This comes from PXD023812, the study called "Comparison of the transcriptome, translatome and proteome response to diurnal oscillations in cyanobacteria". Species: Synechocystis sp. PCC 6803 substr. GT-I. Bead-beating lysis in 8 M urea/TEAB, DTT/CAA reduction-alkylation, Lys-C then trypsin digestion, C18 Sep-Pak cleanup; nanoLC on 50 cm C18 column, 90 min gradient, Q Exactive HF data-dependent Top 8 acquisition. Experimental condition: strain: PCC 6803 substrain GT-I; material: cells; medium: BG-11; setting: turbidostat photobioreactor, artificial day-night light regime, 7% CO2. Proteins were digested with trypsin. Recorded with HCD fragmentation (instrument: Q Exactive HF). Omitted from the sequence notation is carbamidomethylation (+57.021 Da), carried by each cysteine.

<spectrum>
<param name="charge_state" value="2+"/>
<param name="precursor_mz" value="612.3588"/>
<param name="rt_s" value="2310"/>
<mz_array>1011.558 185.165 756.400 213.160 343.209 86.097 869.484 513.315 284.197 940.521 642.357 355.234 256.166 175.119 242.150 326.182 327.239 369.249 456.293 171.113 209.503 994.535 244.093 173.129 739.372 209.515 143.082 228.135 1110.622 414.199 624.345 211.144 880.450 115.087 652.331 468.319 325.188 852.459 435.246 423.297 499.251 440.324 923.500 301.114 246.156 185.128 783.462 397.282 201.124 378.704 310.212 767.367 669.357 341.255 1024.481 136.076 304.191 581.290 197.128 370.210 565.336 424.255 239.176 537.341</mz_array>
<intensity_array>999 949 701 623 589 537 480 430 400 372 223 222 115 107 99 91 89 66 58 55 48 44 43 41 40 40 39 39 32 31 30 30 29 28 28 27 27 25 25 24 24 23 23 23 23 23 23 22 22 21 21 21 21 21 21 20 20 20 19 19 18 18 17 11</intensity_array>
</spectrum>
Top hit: LVAALNEGIPAR - confident
Error: -0.3 ppm; Bond coverage: 11 of 11; Protein's organism: Synechocystis sp.; Neutral mass: 1222.703 Da
Annotation:
imm. L/I	86.10
int. AA-CO	115.09
int. AA	143.08
int. VA	171.11
y1	175.12
int. AL	185.13
a2	185.17
int. IP	211.14
b2	213.16
int. LN	228.14
int. VAA	242.15
int. NE	244.09
y2	246.16
int. AAL	256.17
b3	284.20
int. NEG	301.11
y3-NH3	326.18
a4	327.24
y3	343.21
b4	355.23
int. AALN	370.21
y7++	378.70
int. LNEG	414.20
y8++	435.25
a5	440.32
y4	456.29
b5	468.32
y5	513.32
b6-NH3	565.34
y6-H2O	624.35
y6	642.36
y7-NH3	739.37
y7	756.40
y8-NH3	852.46
y8	869.48
y9-NH3	923.50
y9	940.52
y10-NH3	994.54
y10	1011.56
y11	1110.62